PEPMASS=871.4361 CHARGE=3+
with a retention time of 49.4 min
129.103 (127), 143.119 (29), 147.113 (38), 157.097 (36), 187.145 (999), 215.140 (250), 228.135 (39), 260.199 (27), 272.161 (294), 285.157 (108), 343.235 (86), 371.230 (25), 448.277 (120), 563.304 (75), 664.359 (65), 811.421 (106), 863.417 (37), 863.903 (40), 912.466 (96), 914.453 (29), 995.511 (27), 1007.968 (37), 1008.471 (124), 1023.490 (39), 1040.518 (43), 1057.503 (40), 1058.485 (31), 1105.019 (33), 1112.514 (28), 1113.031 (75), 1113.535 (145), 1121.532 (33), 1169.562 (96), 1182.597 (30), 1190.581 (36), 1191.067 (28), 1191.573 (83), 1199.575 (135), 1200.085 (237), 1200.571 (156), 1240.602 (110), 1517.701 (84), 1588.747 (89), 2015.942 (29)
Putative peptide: TIGVQVSTTHANYAEQTFTDSTIK - 0.99
Modified residues: none
Molecular formula: C113H178N30O41
Mass error: +3.8 ppm
Cleavages seen: 18 of 23
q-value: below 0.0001
From protein: Hypothetical amino-acid ABC transporter, periplasmic binding protein protein (BruAb1_0874, Q57DP4)
Species: Brucella abortus
Order not shown by the fragments: T1-I2, S7-T9, N12-Y13, S21-T22
Labelled peaks: a_2 at 187.145, b_3 at 272.161, b_2 at 215.140, y_22++ isotope at 1200.085, y_20-NH3++ isotope at 1113.535, y_22++ at 1199.575, y_1-H2O at 129.103, y_4 at 448.277, y_11 at 1240.602, internal GVQ at 285.157, y_7 at 811.421, y_10 at 1169.562, y_8 at 912.466, y_14 at 1588.747, y_3-H2O at 343.235, y_13 at 1517.701, y_5 at 563.304, y_20-NH3++ at 1113.031, y_6 at 664.359, y_9 at 1040.518, y_19++ at 1057.503, internal VQ at 228.135, y_9-NH3 at 1023.490, y_1 at 147.113, y_15++ at 863.417, y_18++ at 1007.968, internal GV at 157.097, y_22-H2O++ at 1190.581, y_20++ at 1121.532, y_20-H2O++ at 1112.514, y_22-NH3++ at 1191.067, y_2 at 260.199, b_4 at 371.230

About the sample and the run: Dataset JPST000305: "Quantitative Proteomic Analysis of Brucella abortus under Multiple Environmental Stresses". Sample from Brucella abortus. Experimental condition: strain: 104-M; material: cells. Cleavage enzyme: trypsin. Which instrument? Q Exactive.